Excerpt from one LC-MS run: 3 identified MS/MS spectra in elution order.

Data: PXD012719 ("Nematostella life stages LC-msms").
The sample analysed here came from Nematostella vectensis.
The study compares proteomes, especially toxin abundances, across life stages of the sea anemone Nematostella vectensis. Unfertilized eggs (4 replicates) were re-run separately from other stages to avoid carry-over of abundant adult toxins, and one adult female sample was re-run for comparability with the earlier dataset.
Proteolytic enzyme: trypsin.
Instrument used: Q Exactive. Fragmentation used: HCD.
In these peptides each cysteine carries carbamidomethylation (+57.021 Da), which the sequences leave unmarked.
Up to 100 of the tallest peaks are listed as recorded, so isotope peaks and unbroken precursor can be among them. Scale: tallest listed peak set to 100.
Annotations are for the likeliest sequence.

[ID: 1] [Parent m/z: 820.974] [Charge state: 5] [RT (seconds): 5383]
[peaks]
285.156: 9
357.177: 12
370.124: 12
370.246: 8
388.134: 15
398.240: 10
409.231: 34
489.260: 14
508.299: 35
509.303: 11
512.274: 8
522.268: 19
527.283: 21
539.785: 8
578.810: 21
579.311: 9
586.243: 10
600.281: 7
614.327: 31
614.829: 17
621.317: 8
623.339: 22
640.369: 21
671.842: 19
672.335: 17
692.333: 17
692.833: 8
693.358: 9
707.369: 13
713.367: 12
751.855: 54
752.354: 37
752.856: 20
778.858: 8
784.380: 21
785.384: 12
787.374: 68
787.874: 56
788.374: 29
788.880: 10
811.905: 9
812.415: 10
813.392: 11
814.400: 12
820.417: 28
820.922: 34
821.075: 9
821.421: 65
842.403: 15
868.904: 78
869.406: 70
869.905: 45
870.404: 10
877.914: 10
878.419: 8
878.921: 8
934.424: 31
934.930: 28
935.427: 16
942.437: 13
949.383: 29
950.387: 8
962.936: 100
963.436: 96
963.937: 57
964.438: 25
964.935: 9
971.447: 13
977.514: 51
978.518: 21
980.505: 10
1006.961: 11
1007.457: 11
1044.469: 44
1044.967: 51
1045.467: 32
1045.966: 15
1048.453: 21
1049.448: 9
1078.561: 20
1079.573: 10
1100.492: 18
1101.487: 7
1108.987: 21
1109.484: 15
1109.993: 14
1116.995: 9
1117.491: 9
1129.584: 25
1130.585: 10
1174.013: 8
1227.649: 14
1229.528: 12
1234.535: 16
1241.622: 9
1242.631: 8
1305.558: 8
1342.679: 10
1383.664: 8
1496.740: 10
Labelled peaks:
mz,ion
409.23,y3 +PHR
508.30,y4 +V
977.51,y8
489.26,y8++
1078.56,y9 +T
539.79,y9++
1241.62,y10 +Y
621.32,y10++
1342.68,y11 +T
671.84,y11++
751.86,y12++ +C
787.37,y13++ +A
868.90,y14++ +Y
934.42,y15++ +M
962.94,y16++ +G
1044.47,y17++ +Y
1108.99,y18++ +E
784.38,b7
980.51,b9 +PV
1383.66,b12 +KCD
692.33,b12++
1496.74,b13 +I
813.39,b14++ +E
877.91,b15++ +E
942.44,b16++ +E
1006.96,b17++ +E
1117.00,b19++ +YG
778.86,y13-NH3++
1229.53,y20-NH3++
370.12,internal-EEE-H2O
388.13,internal-EEE
600.28,internal-PVKCD
713.37,internal-PVKCDI
509.30,y4 M+1
692.83,b12++ M+1
752.35,y12++ M+1
752.86,y12++ M+2
785.38,b7 M+1
787.87,y13++ M+1
788.37,y13++ M+2
788.88,y13++ M+3
869.41,y14++ M+1
869.91,y14++ M+2
870.40,y14++ M+3
878.42,b15++ M+1
878.92,b15++ M+2
934.93,y15++ M+1
935.43,y15++ M+2
963.44,y16++ M+1
963.94,y16++ M+2
964.44,y16++ M+3
978.52,y8 M+1
1007.46,b17++ M+1
1044.97,y17++ M+1
1045.47,y17++ M+2
1045.97,y17++ M+3
1079.57,y9 M+1
1109.48,y18++ M+1
1109.99,y18++ M+2
1117.49,b19++ M+1
1242.63,y10 M+1
Best candidate: VVDDLNQPVKCDIEEEEYGMYACTYTPEKDVPHR as its M+1 isotope (99%)
Modified residues: only the fixed ones; Theoretical neutral mass: 4098.8285 Da; Share of listed intensity explained: 71%; Bonds covered: 19 of 33; Protein: Calponin-homology (CH) domain-containing protein (NEMVEDRAFT_v1g239614, A7RNL3)

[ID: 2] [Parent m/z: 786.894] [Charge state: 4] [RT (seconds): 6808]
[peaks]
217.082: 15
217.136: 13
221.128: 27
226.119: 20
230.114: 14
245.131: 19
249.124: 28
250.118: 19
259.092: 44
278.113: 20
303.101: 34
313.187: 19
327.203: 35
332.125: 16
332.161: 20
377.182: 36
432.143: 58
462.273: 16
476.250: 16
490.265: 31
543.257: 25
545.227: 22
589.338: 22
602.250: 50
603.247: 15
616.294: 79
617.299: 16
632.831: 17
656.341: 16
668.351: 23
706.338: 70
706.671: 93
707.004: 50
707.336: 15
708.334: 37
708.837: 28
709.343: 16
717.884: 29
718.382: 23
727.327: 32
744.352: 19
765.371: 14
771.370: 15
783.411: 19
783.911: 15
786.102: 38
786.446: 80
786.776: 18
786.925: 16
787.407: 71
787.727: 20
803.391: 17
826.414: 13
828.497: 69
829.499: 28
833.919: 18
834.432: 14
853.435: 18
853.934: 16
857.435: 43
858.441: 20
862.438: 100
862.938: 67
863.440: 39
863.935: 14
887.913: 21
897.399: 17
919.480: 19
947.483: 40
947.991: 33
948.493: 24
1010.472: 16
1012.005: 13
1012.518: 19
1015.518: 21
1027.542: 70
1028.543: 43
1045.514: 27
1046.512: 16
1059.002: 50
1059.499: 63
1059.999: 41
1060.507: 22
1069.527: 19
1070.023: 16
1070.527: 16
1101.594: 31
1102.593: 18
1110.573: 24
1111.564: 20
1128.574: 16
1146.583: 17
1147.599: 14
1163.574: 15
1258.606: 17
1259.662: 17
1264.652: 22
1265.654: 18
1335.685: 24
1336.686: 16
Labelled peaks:
mz,ion
828.50,y7
1101.59,y10 +GTD
1264.65,y11 +Y
632.83,y11++
1335.69,y12 +A
668.35,y12++
717.88,y13++ +V
783.41,y14++ +M
833.92,y15++ +T
862.44,y16++ +G
947.48,y18++ +GL
1012.01,y19++ +E
1069.53,y20++ +D
1163.57,y22++ +ST
327.20,b3 +IVN
490.27,b4 +Y
589.34,b5 +V
1027.54,y9-NH3
853.44,y16-H2O++
462.27,a4
377.18,internal-VNY
476.25,internal-VNYV
718.38,y13++ M+1
783.91,y14++ M+1
829.50,y7 M+1
853.93,y16-H2O++ M+1
862.94,y16++ M+1
863.44,y16++ M+2
863.94,y16++ M+3
947.99,y18++ M+1
948.49,y18++ M+2
1028.54,y9-NH3 M+1
1070.02,y20++ M+1
1070.53,y20++ M+2
1102.59,y10 M+1
1265.65,y11 M+1
1336.69,y12 M+1
Best candidate: IVNYVTQSTDEGLGTMVAYGTDPDRLSLK as its M+1 isotope (95%)
Modified residues: none; Theoretical neutral mass: 3142.5492 Da; Share of listed intensity explained: 37%; Bonds covered: 15 of 28; Protein: Purple acid phosphatase (NEMVEDRAFT_v1g208279, A7S863)

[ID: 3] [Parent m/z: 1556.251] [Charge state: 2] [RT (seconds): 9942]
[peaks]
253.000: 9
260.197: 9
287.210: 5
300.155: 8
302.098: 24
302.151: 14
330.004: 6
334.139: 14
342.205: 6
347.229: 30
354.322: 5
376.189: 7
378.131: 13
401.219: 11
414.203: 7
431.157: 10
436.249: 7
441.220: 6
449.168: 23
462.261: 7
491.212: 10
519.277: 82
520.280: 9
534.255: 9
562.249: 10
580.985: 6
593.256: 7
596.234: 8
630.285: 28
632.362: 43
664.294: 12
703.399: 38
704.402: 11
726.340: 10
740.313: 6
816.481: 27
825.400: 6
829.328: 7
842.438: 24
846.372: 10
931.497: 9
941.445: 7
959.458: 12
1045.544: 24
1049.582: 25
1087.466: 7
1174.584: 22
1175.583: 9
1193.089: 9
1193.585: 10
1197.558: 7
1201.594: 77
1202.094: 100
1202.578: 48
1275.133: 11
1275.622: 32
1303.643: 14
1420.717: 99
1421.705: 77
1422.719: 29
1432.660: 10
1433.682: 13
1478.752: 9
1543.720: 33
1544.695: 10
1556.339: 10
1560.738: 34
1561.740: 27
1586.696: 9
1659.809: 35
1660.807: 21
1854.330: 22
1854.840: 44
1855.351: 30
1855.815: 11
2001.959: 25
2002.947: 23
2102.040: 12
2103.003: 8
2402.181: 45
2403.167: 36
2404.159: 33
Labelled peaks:
mz,ion
260.20,y2 +IK
347.23,y3 +S
462.26,y4 +D
519.28,y5 +G
632.36,y6 +I
703.40,y7 +A
816.48,y8 +L
931.50,y9 +D
1045.54,y10 +N
1174.58,y11 +E
1303.64,y12 +E
1432.66,y13 +E
1560.74,y14 +Q
1659.81,y15 +V
2001.96,y18 +NDL
2402.18,y22
1201.59,y22++
1275.13,y23++ +F
376.19,b3 +LFD
491.21,b4 +D
562.25,b5 +A
1543.72,y14-NH3
1193.09,y22-NH3++
1433.68,b13-H2O
534.26,a5
300.16,internal-DLA
302.10,internal-DDA
302.15,internal-FPG
334.14,internal-DAF
378.13,internal-FDD
401.22,internal-PGFV
449.17,internal-FDDA
630.29,internal-PGFVND
520.28,y5 M+1
704.40,y7 M+1
1175.58,y11 M+1
1193.59,y22-NH3++ M+1
1202.09,y22++ M+1
1561.74,y14 M+1
1660.81,y15 M+1
2002.95,y18 M+1
2403.17,y22 M+1
2404.16,y22 M+2
Best candidate: LFDDAFPGFVNDLVQEEENDLAIGDSIK as its M+1 isotope (99%)
Modified residues: none; Theoretical neutral mass: 3109.4768 Da; Share of listed intensity explained: 61%; Bonds covered: 19 of 27; Protein: Farnesyl pyrophosphate synthase (NEMVEDRAFT_v1g185913, A7S5I7)